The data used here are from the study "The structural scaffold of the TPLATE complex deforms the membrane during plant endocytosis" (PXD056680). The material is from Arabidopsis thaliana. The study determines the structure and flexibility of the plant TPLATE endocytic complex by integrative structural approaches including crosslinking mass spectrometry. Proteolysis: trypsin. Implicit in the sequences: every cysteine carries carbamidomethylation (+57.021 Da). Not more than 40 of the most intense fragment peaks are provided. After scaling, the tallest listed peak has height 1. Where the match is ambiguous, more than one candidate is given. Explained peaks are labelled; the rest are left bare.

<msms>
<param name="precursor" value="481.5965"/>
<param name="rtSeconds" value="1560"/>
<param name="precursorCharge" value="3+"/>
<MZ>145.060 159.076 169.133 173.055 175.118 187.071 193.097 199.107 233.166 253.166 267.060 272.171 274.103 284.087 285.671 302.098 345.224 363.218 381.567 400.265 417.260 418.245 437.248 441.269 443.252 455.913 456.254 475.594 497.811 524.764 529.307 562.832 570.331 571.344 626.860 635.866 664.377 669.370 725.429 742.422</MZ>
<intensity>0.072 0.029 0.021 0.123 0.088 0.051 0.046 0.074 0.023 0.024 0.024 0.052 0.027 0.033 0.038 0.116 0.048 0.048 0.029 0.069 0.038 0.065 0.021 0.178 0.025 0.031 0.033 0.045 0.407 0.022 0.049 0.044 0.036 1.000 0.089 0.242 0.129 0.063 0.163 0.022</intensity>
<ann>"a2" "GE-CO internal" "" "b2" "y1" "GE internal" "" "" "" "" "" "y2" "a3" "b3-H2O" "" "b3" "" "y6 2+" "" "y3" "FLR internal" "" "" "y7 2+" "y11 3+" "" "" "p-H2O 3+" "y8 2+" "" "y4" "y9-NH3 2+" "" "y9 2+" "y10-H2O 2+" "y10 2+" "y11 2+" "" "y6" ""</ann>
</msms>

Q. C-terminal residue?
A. Arginine, written R.

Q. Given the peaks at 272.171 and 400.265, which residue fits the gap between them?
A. The spacing comes out at 128.094. That corresponds to lysine (K), residue mass 128.095.

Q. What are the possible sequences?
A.
#1 DGEFLRPVEKPR [0.99]